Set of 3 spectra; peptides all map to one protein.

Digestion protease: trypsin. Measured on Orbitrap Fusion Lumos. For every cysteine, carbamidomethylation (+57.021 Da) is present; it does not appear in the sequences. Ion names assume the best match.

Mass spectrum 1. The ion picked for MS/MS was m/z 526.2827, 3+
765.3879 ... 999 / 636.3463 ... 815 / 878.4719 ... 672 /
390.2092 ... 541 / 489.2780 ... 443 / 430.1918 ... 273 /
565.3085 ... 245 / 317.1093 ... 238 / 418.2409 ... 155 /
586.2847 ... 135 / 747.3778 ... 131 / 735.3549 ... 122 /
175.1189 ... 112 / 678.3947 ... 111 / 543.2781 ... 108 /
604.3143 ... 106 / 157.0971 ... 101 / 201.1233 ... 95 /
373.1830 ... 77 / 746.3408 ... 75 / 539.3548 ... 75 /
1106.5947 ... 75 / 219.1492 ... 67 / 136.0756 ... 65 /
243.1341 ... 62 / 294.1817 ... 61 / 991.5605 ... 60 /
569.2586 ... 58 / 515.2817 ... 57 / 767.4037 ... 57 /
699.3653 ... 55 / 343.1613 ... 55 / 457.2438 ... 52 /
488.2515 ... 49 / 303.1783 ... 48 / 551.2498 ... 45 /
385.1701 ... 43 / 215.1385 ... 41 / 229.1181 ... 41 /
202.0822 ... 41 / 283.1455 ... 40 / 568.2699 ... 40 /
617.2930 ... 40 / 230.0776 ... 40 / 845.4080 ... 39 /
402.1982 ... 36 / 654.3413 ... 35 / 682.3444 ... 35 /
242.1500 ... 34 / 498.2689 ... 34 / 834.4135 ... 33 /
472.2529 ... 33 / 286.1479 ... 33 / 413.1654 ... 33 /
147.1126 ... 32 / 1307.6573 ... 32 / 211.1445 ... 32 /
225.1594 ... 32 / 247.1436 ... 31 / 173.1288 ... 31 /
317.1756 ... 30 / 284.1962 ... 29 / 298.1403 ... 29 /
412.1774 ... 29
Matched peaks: y1+ = 175.12 | y2+ = 303.18 | y3+ = 390.21 | y4+ = 489.28 | y5+ = 636.35 | y6+ = 765.39 | y7+ = 878.47 | y8+ = 991.56 | y11+ = 1307.66 | b2+ = 157.10 | b6+ = 586.28 | b7+ = 699.37 | y2-NH3+ = 286.15 | y3-NH3+ = 373.18 | y4-NH3+ = 472.25 | y6-H2O+ = 747.38 | b6-H2O+ = 568.27 | b6-NH3+ = 569.26 | b7-NH3+ = 682.34 | internal IS-CO = 173.13 | internal IS = 201.12 | internal SN = 202.08 | internal IE-CO = 215.14 | internal FV-CO = 219.15 | internal DI = 229.12 | internal ND = 230.08 | internal IE = 243.13 | internal FV = 247.14 | internal SND = 317.11 | internal NDI = 343.16 | internal ISND = 430.19
Potential peptides:
1. GVISNDIIEFVSQR | 99%
Probable co-eluting peptide: KMDLEEVMFYFK/3 at m/z 527.26, with y1+ = 147.11 | y2+ = 294.18 | y3+ = 457.24 | b4+ = 488.25 | y4+ = 604.31 | b5+ = 617.29 | y5+ = 735.35 | b6+ = 746.34 | b7+ = 845.41

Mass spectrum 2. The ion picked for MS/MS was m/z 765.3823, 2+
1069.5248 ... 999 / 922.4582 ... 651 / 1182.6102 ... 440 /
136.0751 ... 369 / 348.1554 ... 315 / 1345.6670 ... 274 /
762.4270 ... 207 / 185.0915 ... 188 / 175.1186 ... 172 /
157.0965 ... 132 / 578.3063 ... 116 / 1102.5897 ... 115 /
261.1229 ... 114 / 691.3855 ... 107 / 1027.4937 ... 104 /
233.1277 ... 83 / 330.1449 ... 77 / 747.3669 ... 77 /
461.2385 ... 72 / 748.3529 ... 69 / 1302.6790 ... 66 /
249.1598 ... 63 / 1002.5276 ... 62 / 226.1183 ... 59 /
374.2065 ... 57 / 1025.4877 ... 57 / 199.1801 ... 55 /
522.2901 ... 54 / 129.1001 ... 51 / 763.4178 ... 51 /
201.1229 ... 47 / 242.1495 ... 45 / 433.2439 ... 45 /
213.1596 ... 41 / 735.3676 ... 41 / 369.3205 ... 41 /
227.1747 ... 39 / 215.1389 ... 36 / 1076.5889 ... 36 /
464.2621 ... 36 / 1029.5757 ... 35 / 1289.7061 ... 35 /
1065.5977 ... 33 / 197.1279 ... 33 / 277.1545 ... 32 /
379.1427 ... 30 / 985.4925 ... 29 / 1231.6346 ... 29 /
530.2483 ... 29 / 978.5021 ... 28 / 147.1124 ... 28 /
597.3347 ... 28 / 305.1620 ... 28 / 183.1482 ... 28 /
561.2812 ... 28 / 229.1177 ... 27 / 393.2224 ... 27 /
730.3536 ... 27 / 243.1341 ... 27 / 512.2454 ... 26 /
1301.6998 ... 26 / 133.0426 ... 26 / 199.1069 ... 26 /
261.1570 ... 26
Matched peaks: y1+ = 175.12 | y3+ = 393.22 | y4+ = 464.26 | y5+ = 578.31 | y6+ = 691.39 | y7+ = 762.43 | y8+ = 922.46 | y9+ = 1069.52 | y10+ = 1182.61 | y11+ = 1345.67 | b2+ = 185.09 | b3+ = 348.16 | b4+ = 461.24 | y2-NH3+ = 305.16 | y5-NH3+ = 561.28 | b3-H2O+ = 330.14 | a2+ = 157.10 | a4+ = 433.24 | internal PY-CO = 233.13 | internal YL-CO = 249.16 | internal PY = 261.12 | internal YL = 277.15 | internal PYL = 374.21 | internal FCA = 379.14 | imm(C(cam)) = 133.04 | imm(Y) = 136.08
Potential peptides:
1. SPYLFCAINAAFR | 99%

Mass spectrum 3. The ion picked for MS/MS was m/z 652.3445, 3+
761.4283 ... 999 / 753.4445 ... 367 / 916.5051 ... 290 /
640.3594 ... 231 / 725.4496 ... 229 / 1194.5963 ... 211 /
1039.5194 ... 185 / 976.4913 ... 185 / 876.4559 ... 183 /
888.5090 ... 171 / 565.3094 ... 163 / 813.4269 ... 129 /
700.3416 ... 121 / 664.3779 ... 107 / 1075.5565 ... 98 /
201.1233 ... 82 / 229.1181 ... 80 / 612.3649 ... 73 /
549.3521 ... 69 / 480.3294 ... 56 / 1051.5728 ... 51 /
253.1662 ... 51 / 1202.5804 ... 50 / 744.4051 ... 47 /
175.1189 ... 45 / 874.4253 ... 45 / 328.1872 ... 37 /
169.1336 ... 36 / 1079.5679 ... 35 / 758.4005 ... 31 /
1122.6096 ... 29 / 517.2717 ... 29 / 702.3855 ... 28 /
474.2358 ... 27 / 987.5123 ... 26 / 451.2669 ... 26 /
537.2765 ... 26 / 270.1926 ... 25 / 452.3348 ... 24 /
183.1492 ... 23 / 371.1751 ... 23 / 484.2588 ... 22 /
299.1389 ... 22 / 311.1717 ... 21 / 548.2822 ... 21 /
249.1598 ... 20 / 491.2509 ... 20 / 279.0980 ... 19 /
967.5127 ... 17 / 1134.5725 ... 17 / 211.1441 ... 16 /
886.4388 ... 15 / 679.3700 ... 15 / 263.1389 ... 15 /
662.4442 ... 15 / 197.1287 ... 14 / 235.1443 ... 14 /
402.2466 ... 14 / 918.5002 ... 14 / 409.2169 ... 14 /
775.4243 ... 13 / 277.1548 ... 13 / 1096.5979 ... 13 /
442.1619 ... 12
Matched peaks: y1+ = 175.12 | y3+ = 451.27 | y4+ = 565.31 | y5+ = 664.38 | y6+ = 761.43 | y7+ = 876.46 | y8+ = 1039.52 | y9+ = 1202.58 | b2+ = 270.19 | b4+ = 480.33 | b5+ = 640.36 | b6+ = 753.44 | b7+ = 916.51 | b8+ = 1079.57 | b9+ = 1194.60 | y4-NH3+ = 548.28 | y6-NH3+ = 744.41 | b2-NH3+ = 253.17 | a4+ = 452.33 | a5+ = 612.36 | a6+ = 725.45 | a7+ = 888.51 | a8+ = 1051.57 | internal PV-CO = 169.13 | internal PI-CO = 183.15 | internal PV = 197.13 | internal PI = 211.14 | internal LY-CO = 249.16 | internal LY = 277.15 | internal YD = 279.10 | internal PVN = 311.17 | internal PIC = 371.18 | internal YYD = 442.16 | internal PVNY = 474.24 | internal PICL = 484.26
Potential peptides:
1. IRPICLYYDPVNYIR | 99%
Probable co-eluting peptide: KHAPCILFIDEIDAVGR/3 at m/z 652.01, with y4+ = 402.25 | y5+ = 517.27 | y8+ = 874.43 | b8+ = 967.51 | y9+ = 987.51 | y10+ = 1134.57

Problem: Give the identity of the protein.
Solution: Peptidase S1 domain-containing protein (g.8742, A0A1B6G3E2, Cuerna arida).

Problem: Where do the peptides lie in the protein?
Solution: GVISNDIIEFVSQR (237-250), IRPICLYYDPVNYIR (274-288), SPYLFCAINAAFR (348-360).

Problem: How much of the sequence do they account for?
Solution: 42 of 450 residues; coverage 9%.